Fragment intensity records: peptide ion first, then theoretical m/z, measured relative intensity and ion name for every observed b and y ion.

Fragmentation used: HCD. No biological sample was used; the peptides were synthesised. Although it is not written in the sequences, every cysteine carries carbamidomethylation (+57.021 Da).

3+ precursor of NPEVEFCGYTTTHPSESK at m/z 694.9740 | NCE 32
- 147.1128 | 9 = y1,
- 212.1030 | 35 = b2,
- 234.1448 | 34 = y2,
- 341.1456 | 33 = b3,
- 342.6692 | 2 = y6 2+,
- 363.1874 | 1 = y3,
- 440.2140 | 14 = b4,
- 443.7169 | 5 = y8 2+,
- 450.2195 | 12 = y4,
- 494.2407 | 10 = y9 2+,
- 547.2722 | 100 = y5,
- 569.2566 | 10 = b5,
- 575.7724 | 5 = y10 2+,
- 604.2831 | 17 = y11 2+,
- 684.2985 | 40 = y12 2+,
- 716.3250 | 5 = b6,
- 757.8326 | 38 = y13 2+,
- 785.3788 | 23 = y7,
- 822.3539 | 25 = y14 2+,
- 871.8881 | 20 = y15 2+,
- 886.4265 | 39 = y8,
- 933.3771 | 6 = b8,
- 936.4094 | 7 = y16 2+,
- 987.4742 | 52 = y9,
- 1150.5375 | 13 = y10,
- 1207.5590 | 30 = y11,
- 1367.5896 | 11 = y12

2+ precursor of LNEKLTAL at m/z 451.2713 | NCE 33
- 132.1019 | 100 = y1,
- 203.1390 | 37 = y2,
- 228.1343 | 40 = b2,
- 304.1867 | 6 = y3,
- 357.1768 | 16 = b3,
- 385.7240 | 2 = b7 2+,
- 417.2708 | 4 = y4,
- 485.2718 | 46 = b4,
- 545.3657 | 21 = y5,
- 598.3559 | 12 = b5,
- 674.4083 | 24 = y6,
- 699.4036 | 12 = b6,
- 770.4407 | 15 = b7,
- 788.4512 | 26 = y7

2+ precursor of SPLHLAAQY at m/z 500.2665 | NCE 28
- 182.0812 | 89 = y1,
- 185.0921 | 5 = b2,
- 274.6632 | 2 = b5 2+,
- 298.1761 | 2 = b3,
- 310.1397 | 10 = y2,
- 310.1818 | 18 = b6 2+,
- 345.7003 | 27 = b7 2+,
- 381.1768 | 3 = y3,
- 409.7296 | 19 = b8 2+,
- 435.2350 | 19 = b4,
- 548.3191 | 30 = b5,
- 619.3562 | 71 = b6,
- 690.3933 | 100 = b7,
- 702.3569 | 1 = y6,
- 815.4410 | 2 = y7,
- 818.4519 | 67 = b8